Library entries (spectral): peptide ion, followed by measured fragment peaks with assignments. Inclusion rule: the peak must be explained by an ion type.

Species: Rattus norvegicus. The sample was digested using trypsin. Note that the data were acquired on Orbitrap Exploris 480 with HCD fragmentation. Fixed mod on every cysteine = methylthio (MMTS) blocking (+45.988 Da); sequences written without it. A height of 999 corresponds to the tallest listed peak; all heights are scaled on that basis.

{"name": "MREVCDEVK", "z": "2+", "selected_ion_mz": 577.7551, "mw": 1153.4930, "msms": [[129.10,385,"y1-H2O"],[130.09,343,"y1-NH3"],[147.11,610,"y1"],[228.17,34,"y2-H2O"],[245.08,27,"internal-DE"],[246.18,320,"y2"],[271.12,31,"b2-NH3"],[357.21,69,"y3-H2O"],[375.22,52,"y3"],[390.64,37,"b6++"],[400.16,20,"b3-NH3"],[455.16,23,"b7++"],[516.26,47,"b4"],[568.75,60,"precursor-H2O++"],[569.24,33,"precursor-NH3++"],[665.25,43,"b5"],[780.28,501,"b6"],[867.36,39,"y7"],[881.33,122,"a7"],[909.33,999,"b7"],[980.40,166,"a8"],[1008.39,311,"b8"]]}
Confidence: 0.99

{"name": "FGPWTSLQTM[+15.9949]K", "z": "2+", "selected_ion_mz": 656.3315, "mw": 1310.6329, "msms": [[120.08,837,"immonium F"],[129.10,453,"y1-H2O"],[130.09,250,"y1-NH3"],[147.11,642,"y1"],[159.09,163,"immonium W"],[284.14,337,"b3-H2O"],[395.19,181,"y3"],[522.28,341,"y9-CH4SO++"],[523.25,157,"y4"],[545.28,401,"y9-H2O++"],[554.28,882,"y9++"],[582.78,172,"y10++"],[636.33,170,"y5"],[723.37,491,"y6"],[760.42,413,"y7-CH4SO"],[824.42,999,"y7"],[946.49,208,"y8-CH4SO"],[1010.50,431,"y8"]]}
Confidence: 0.90

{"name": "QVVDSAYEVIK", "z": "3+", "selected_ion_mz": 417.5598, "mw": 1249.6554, "msms": [[129.10,273,"y1-H2O"],[130.09,206,"y1-NH3"],[136.08,999,"immonium Y"],[147.11,429,"y1"],[159.08,72,"internal-SA"],[200.14,121,"a2"],[215.10,64,"internal-VD"],[228.13,115,"b2"],[260.20,286,"y2"],[265.12,52,"internal-YE-CO"],[293.11,207,"internal-YE"],[310.18,52,"b3-NH3"],[326.19,70,"y5++"],[327.20,69,"b3"],[359.26,166,"y3"],[392.18,170,"internal-YEV"],[424.22,75,"b4-H2O"],[470.30,101,"y4-H2O"],[488.31,286,"y4"],[511.25,155,"b5-H2O"],[529.26,118,"b5"],[582.28,73,"b6-H2O"],[651.37,432,"y5"]]}
Confidence: 0.99

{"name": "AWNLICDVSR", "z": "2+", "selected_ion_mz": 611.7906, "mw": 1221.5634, "msms": [[159.09,125,"immonium W"],[175.12,123,"y1"],[200.14,127,"internal-NL-CO"],[228.14,91,"internal-NL"],[230.13,403,"a2"],[258.12,597,"b2"],[262.15,69,"y2"],[301.13,57,"internal-WN"],[361.22,210,"y3"],[372.17,451,"b3"],[457.25,60,"a4"],[476.25,77,"y4"],[485.25,128,"b4"],[625.24,697,"y5"],[738.33,765,"y6"],[851.41,437,"y7"],[948.43,120,"y8-NH3"],[965.46,999,"y8"]]}
Confidence: 0.99

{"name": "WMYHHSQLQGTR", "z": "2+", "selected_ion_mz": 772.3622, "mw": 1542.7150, "msms": [[110.07,783,"immonium H"],[159.09,42,"immonium W"],[175.12,116,"y1"],[273.13,77,"internal-YH-CO"],[290.13,180,"a2"],[301.13,118,"internal-YH"],[318.13,214,"b2"],[333.19,76,"y3"],[461.25,68,"y4"],[463.74,192,"y8++"],[481.20,46,"b3"],[523.27,47,"y9-H2O++"],[532.27,445,"y9++"],[574.33,72,"y5"],[590.25,98,"a4"],[604.80,48,"y10-H2O++"],[613.81,408,"y10++"],[618.25,131,"b4"],[679.32,218,"y11++"],[702.39,79,"y6"],[763.85,641,"precursor-NH3++"],[789.42,619,"y7"],[842.34,58,"b6"],[926.48,999,"y8"],[1063.54,328,"y9"],[1211.55,44,"b9"],[1226.60,213,"y10"]]}
Confidence: 0.99